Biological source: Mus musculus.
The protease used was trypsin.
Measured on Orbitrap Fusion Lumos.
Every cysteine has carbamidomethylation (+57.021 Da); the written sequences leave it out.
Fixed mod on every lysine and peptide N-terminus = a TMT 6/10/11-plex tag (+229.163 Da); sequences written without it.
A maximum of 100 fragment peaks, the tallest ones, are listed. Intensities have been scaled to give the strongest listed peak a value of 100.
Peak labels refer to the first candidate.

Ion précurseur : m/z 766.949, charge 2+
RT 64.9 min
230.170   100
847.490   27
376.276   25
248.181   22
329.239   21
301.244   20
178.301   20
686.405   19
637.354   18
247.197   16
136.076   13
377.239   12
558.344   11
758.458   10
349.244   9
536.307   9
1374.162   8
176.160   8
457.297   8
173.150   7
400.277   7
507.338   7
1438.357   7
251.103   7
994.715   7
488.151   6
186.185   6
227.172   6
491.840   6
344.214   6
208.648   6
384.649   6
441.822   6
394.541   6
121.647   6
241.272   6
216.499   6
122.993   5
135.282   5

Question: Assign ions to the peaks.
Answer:
230.170,intact tag
301.244,a1
329.239,b1
376.276,y1
400.277,b2
457.297,b3
536.307,y2
558.344,b4
637.354,y3
686.405,b5
847.490,y5

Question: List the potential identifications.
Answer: VAGTQPITCK
Confidence: 99%
Also possible: none close

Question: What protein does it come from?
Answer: Myosin light chain kinase, smooth muscle (Mylk, Q6PDN3), residues 1283 to 1292.

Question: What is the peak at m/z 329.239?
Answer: m/z 329.239 represents b1, namely the first residue (V), charge 1+.

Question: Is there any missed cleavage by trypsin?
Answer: No, none.

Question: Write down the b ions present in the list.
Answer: b1, b2, b3, b4 and b5.